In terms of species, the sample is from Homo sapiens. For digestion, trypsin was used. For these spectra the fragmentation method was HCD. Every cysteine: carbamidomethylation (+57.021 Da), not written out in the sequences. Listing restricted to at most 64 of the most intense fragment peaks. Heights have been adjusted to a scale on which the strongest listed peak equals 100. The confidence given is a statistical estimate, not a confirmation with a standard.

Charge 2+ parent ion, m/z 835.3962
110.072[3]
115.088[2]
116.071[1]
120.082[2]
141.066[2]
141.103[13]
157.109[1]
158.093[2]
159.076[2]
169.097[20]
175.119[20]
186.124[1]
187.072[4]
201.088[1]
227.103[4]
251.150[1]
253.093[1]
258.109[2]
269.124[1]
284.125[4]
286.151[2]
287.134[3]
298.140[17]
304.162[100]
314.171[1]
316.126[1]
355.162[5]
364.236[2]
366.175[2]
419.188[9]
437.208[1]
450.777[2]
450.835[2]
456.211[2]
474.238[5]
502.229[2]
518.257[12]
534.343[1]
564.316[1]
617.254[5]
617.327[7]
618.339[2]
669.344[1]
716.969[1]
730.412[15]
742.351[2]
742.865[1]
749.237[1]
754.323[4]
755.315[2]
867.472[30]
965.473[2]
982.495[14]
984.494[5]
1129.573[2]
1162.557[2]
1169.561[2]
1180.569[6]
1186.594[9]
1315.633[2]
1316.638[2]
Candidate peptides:
* GEPAEGFN(deam)HLVVDER, probability 99%
Modified residues: deamidation on N8
Chemical formula: C72H108N20O26
Monoisotopic mass: 1668.7744 Da
Error: +2.1 ppm
Bonds covered: 13 of 14
Protein's organism: Homo sapiens
Measured neutral mass: 1668.778 Da
Identified fragments:
* 110.07 = immonium H
* 120.08 = immonium F
* 141.10 = internal-PA-CO
* 157.11 = y1-H2O
* 158.09 = y1-NH3
* 159.08 = a2
* 169.10 = internal-PA
* 175.12 = y1
* 187.07 = b2
* 201.09 = internal-AE
* 227.10 = internal-EP
* 251.15 = internal-HL
* 253.09 = internal-N(deam)H
* 258.11 = internal-AEG
* 284.13 = b3
* 286.15 = y2-H2O
* 287.13 = y2-NH3
* 298.14 = internal-EPA
* 304.16 = y2
* 314.17 = internal-VVD
* 355.16 = b4
* 419.19 = y3
* 502.23 = internal-PAEGF
* 518.26 = y4
* 617.25 = internal-PAEGFN(deam)
* 617.33 = y5
* 730.41 = y6
* 867.47 = y7
* 965.47 = y8-NH3
* 982.50 = y8
* 1129.57 = y9
* 1169.56 = y10-NH3
* 1186.59 = y10
* 1315.63 = y11
* 1316.64 = y11 iso1